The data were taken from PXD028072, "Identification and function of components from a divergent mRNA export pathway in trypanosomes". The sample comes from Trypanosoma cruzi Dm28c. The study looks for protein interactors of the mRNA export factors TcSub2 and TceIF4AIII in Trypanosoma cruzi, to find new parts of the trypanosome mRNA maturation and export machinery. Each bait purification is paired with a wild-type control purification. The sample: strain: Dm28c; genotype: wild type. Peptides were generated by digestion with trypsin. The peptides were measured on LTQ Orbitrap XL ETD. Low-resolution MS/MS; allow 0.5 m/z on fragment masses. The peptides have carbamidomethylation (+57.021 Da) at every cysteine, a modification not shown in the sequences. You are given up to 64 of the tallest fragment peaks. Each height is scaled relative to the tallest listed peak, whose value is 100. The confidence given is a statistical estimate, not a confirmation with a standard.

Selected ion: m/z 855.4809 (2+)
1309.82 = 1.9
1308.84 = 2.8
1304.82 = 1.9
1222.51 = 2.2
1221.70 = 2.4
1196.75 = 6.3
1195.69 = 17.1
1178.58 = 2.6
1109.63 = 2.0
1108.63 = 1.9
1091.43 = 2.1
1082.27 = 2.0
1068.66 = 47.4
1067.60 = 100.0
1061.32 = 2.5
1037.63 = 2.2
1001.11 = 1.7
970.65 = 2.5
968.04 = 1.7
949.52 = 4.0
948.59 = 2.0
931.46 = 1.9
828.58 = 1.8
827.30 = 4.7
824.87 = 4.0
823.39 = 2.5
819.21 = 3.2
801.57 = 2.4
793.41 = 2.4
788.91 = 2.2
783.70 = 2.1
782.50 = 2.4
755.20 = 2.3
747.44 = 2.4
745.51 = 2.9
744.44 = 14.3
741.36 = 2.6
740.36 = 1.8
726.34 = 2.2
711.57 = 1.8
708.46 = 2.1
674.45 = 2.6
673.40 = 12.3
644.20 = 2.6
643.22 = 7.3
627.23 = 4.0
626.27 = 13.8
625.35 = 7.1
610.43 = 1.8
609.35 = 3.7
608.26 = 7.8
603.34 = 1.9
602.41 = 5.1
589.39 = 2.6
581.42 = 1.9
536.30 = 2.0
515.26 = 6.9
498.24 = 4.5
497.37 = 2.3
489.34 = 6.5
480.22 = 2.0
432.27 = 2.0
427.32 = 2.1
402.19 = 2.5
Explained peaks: 402.19 is b4; 432.27 is y4; 489.34 is y5; 497.37 is b5-H2O; 498.24 is b5-NH3; 515.26 is b5; 602.41 is y6; 603.34 is y6 M+1; 625.35 is b6-H2O; 626.27 is b6-NH3; 627.23 is b6-NH3 M+1; 643.22 is b6; 644.20 is b6 M+1; 673.40 is y7; 674.45 is y7 M+1; 726.34 is y8-H2O; 740.36 is b7; 744.44 is y8; 745.51 is y8 M+1; 747.44 is y15++; 949.52 is b9-NH3; 970.65 is y10; 1037.63 is b10; 1067.60 is y11; 1068.66 is y11 M+1; 1108.63 is b11; 1195.69 is y12; 1196.75 is y12 M+1; 1221.70 is b12; 1222.51 is b12 M+1; 1308.84 is y13; 1309.82 is y13 M+1
Plausible peptides: {"TDANLQPLLAALGAVSR": "99%"}
Molecular formula: C74H128N22O24; Precursor error: +0.0 ppm; Bond coverage: 10 of 16; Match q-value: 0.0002; Protein: Membrane-bound acid phosphatase 2 (TCDM_07572, V5BIM1); Protein positions: 209-225; Species: Trypanosoma cruzi; Neutral mass: 1708.947 Da; Order not shown by the fragments: T1-D2, A3-N4, A14-R17